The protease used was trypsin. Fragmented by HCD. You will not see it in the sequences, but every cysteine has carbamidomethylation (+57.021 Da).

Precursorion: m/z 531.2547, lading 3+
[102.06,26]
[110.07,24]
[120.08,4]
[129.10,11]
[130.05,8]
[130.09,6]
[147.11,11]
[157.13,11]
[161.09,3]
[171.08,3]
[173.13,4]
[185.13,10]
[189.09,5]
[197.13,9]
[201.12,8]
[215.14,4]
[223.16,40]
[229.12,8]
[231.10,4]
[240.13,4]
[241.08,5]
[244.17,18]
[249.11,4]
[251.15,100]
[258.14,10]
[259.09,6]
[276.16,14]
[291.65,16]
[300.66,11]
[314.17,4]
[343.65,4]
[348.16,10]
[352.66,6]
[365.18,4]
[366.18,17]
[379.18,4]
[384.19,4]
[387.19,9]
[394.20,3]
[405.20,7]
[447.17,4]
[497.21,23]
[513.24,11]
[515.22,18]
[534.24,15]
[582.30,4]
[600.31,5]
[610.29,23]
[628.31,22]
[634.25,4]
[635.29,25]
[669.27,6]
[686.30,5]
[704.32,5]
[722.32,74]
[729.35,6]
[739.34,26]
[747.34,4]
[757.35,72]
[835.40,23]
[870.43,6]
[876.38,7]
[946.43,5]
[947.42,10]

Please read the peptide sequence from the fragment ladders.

With a charge of 3+, the precursor at m/z 531.2547 amounts to 1590.742 Da as a neutral molecule.

The y series goes from the C-terminus, and its starting value is water plus a proton (19.018):
y1 147.11: +128.09 = K
y2 276.16: +129.05 = E
y3 405.20: +129.04 = E
y4 534.24: +129.04 = E
y5 635.29: +101.05 = T
y6 722.32: +87.03 = S
y7 835.40: +113.08 = L/I
Beyond the last y ion, up to the whole peptide (MH+): 756.35 = a gap that this step does not resolve

Starting from a proton (1.007), the b series reads from the N-terminus:
b(n) 515.22: +514.21 = a gap that this step does not resolve
b(n) 628.31: +113.09 = L/I
b(n) 757.35: +129.04 = E
b(n) 870.43: +113.08 = L/I

Partial sequence: {514.21}LELSTEEEK. Leu and Ile weigh the same, so both are written L.

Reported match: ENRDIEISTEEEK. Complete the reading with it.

514.21 = ENRD (calculated 514.214)
Total: 1590.737 Da calculated, 1590.742 Da from the precursor.

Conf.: very strong
Annotation:
102.06 → a1
129.10 → y1-H2O
130.09 → y1-NH3
147.11 → y1
161.09 → ST-CO internal
171.08 → ST-H2O internal
173.13 → IS-CO internal
189.09 → ST internal
201.12 → IS internal
229.12 → DI internal
231.10 → TE internal
241.08 → EE-H2O internal
249.11 → b4-H2O^2+
258.14 → y2-H2O
259.09 → EE internal
276.16 → y2
352.66 → y6-H2O^2+
379.18 → b6^2+
387.19 → y3-H2O
405.20 → y3
447.17 → STEE internal
497.21 → b4-H2O
515.22 → b4
534.24 → y4
600.31 → a5
610.29 → b5-H2O
628.31 → b5
635.29 → y5
722.32 → y6
729.35 → a6
739.34 → b6-H2O
757.35 → b6
835.40 → y7
870.43 → b7
946.43 → y8-H2O
947.42 → y8-NH3